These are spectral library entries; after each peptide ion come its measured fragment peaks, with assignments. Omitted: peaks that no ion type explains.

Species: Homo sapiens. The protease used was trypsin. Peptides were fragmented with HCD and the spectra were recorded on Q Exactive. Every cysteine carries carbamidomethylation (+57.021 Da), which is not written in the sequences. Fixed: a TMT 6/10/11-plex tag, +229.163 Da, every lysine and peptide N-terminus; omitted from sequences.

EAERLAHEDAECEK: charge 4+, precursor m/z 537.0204
133.043[12%] imm(C(cam))
230.170[46%] whole tag
333.176[3%] y3^2
346.195[7%] b7^3
358.200[10%] b4^2
359.214[5%] b1
376.276[79%] y1
389.210[6%] b8^3
414.742[6%] b5^2
427.552[100%] b9^3
450.261[36%] b6^2
451.228[13%] b10^3
487.308[20%] y2-18
505.320[43%] y2
510.280[3%] b7-17^2
518.790[53%] b7^2
583.312[12%] b8^2
632.312[11%] b9-17^2
640.825[78%] b9^2
647.340[3%] y3-18
665.349[34%] y3
676.345[12%] b10^2
676.846[16%] b10^2 M+1
731.857[3%] b11-18^2
740.866[15%] b11^2
776.381[9%] y4-18
794.395[3%] y4
811.452[3%] b5-17
882.483[8%] b6-17
Estimated probability: 0.99

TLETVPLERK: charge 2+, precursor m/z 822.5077
230.170[100%] whole tag
303.224[8%] a1
331.217[38%] b1
376.276[43%] y1
416.307[7%] a2
444.302[12%] b2
532.378[11%] y2
573.344[42%] b3
634.874[7%] b9^2
674.391[38%] b4
755.453[7%] b5-18
773.462[30%] b5
813.500[10%] parent-18^2
813.996[35%] parent-17^2
854.530[33%] y5-17
871.552[38%] y5
1071.668[36%] y7
1200.722[9%] y8
1313.799[31%] y9
Estimated probability: 0.99

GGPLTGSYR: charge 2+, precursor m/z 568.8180
136.076[36%] imm(Y)
158.092[18%] y1-17
175.119[46%] y1
230.170[100%] whole tag
287.192[14%] b1
316.218[3%] a2
321.155[11%] y2-17
338.181[4%] y2
344.213[19%] b2
482.237[6%] y4
526.356[21%] a4
554.349[23%] b4
559.813[11%] parent-18^2
566.257[3%] y5-17
583.280[4%] y5
655.398[13%] b5
712.418[17%] b6
771.457[13%] a7
781.437[11%] b7-18
793.420[8%] y7
799.453[17%] b7
850.442[7%] y8
Estimated probability: 0.99

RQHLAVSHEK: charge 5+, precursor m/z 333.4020
143.118[9%] internal AV-28
171.112[3%] internal AV
193.640[4%] b1^2
197.103[4%] internal SH-28
217.801[4%] b3^3
225.098[15%] internal SH
230.170[92%] whole tag
257.669[13%] b2^2
267.108[3%] internal HE
312.201[100%] b6^3
317.684[4%] b3-17^2
321.692[31%] y3^2
326.198[65%] b3^2
356.203[5%] y4-18^2
365.208[20%] y4^2
376.276[68%] y1
382.740[17%] b4^2
386.272[4%] b1
418.254[15%] b5^2
450.260[3%] y6^2
467.794[4%] b6^2
487.308[14%] y2-18
497.305[4%] b2-17
505.318[48%] y2
514.331[13%] b2
642.376[4%] y3
729.410[8%] y4
Estimated probability: 0.99

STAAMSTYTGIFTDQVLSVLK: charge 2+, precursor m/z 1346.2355
120.081[5%] imm(F)
230.170[89%] whole tag
244.093[6%] internal DQ
249.124[6%] internal FT
289.207[9%] a1
317.203[26%] b1
345.140[6%] internal TDQ
376.276[94%] y1
390.255[12%] a2
400.239[5%] b2-18
418.250[40%] b2
461.292[21%] a3
471.277[6%] b3-18
489.287[67%] b3
489.360[64%] y2
492.210[6%] internal FTDQ
532.329[16%] a4
560.324[100%] b4
588.428[29%] y3
663.368[15%] a5
675.461[56%] y4
691.365[69%] b5
750.402[11%] a6
760.386[11%] b6-18
778.397[44%] b6
788.544[36%] y5
851.451[11%] a7
861.433[30%] b7-18
879.445[38%] b7
887.614[13%] y6
998.647[9%] y7-17
1014.516[9%] a8
1015.672[22%] y7
1024.498[17%] b8-18
1042.508[26%] b8
1130.700[9%] y8
1143.554[22%] b9
1182.564[9%] b10-18
1200.578[37%] b10
1231.738[7%] y9
1285.672[7%] a11
1313.661[32%] b11
1378.813[16%] y10
1460.729[9%] b12
1548.925[10%] y12
1649.973[7%] y13
1676.804[13%] b14
1804.872[6%] b15
1813.030[5%] y14
Estimated probability: 0.99

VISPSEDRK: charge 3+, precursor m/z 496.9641
230.170[100%] whole tag
266.691[26%] y2^2
301.243[12%] a1
324.205[20%] y3^2
329.238[19%] b1
376.275[38%] y1
442.322[18%] b2
472.255[4%] y6-17^2
480.769[3%] y6^2
490.961[5%] parent-18^3
511.343[7%] b3-18
515.351[5%] y2-17
524.285[7%] y7^2
529.354[27%] b3
580.827[16%] y8^2
630.372[9%] y3-17
695.429[4%] b5-18
713.438[4%] b5
842.488[4%] b6
846.453[4%] y5-17
943.505[4%] y6-17
957.510[5%] b7
960.533[5%] y6
1047.564[4%] y7
Estimated probability: 0.99